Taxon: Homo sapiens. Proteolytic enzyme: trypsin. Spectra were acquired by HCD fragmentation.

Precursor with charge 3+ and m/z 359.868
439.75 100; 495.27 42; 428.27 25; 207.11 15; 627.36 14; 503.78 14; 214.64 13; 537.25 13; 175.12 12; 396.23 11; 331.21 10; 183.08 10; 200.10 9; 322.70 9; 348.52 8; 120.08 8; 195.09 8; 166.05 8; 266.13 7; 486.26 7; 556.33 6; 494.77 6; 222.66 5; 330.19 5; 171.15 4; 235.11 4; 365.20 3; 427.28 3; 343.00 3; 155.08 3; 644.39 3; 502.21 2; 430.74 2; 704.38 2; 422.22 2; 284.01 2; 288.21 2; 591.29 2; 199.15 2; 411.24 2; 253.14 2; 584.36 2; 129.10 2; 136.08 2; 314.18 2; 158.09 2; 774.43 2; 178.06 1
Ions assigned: 175.12 is y1 +R, 288.21 is y2 +L, 222.66 is y3++ +R, 644.39 is y5 +AE, 322.70 is y5++, 396.23 is y6++ +F, 439.75 is y7++ +S, 503.78 is y8++ +Q, 200.10 is b2 +AQ, 158.09 is y1-NH3, 427.28 is y3-NH3, 556.33 is y4-NH3, 627.36 is y5-NH3, 314.18 is y5-NH3++, 774.43 is y6-NH3, 430.74 is y7-H2O++, 494.77 is y8-H2O++, 495.27 is y8-NH3++, 183.08 is b2-NH3, 207.11 is internal SF-CO, 235.11 is internal SF, 120.08 is immonium F
Rank 1: AQSFAERLR, probability 0.99
Mods: none; Elemental formula: C46H76N16O14; Matched intensity: 66%; Cleavages seen: 7 of 8; Protein: Phosphoribosyl pyrophosphate synthase-associated protein 2 (PRPSAP2, O60256); Species: Homo sapiens; Observed mass: 1076.582 Da